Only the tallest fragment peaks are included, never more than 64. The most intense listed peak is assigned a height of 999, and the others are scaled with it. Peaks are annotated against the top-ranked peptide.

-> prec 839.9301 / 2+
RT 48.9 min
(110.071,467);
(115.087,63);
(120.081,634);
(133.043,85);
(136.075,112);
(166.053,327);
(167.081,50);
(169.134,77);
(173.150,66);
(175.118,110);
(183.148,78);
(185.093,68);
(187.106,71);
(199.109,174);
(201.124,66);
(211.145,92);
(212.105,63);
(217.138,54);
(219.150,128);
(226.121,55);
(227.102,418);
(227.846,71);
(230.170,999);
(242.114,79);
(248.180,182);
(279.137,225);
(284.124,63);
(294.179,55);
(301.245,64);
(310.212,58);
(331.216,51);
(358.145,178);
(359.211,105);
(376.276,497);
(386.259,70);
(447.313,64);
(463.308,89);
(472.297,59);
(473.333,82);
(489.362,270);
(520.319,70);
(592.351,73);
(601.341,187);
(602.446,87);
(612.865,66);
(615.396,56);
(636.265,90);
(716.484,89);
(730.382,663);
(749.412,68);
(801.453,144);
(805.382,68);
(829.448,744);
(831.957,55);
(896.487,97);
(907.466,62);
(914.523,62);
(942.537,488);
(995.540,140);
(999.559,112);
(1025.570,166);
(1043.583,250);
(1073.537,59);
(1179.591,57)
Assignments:
ion	m/z
y1+	166.05
cleaved tag	230.17
y2+	279.14
a1+	331.22
internal-PEM	358.15
b1+	359.21
b2+	472.30
b3+	601.34
y5+	636.27
b4+	730.38
a5+	801.45
b5+	829.45
b6+	942.54
b7-H2O+	1025.57
b7+	1043.58
Likeliest peptide: [+229.1629]-EIEEVLTPEMLM[+15.9949] (confident, 98%)
Modifications: a TMT 6/10/11-plex tag on the N-terminus and oxidation on M12
Formula: C70[13C]4H124N13[15N]O25S2
Calculated monoisotopic mass: 1677.8408 Da
Precursor mass error: +2.9 ppm
Matched intensity: 45%
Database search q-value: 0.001
From protein: Kallistatin (SERPINA4, P29622)
Location: 288-299
Observed mass: 1677.846 Da
Cleavage: one end was not made by the enzyme
Stretches of unproven order: P8-M10

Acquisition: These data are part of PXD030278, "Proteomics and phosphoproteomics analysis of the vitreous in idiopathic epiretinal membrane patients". Species of origin: Homo sapiens. Vitreous lysed with protease and phosphatase inhibitors, acetone-precipitated, trypsin-digested, TMT-labelled, high-pH RP fractionated into 9 fractions, IMAC phosphopeptide enrichment; nanoLC-MS/MS on Orbitrap Exploris 480 with FAIMS, DDA HCD. Sample details: material: vitreous humor. The proteins had been digested by trypsin. Instrument and fragmentation method: Orbitrap Exploris 480, HCD.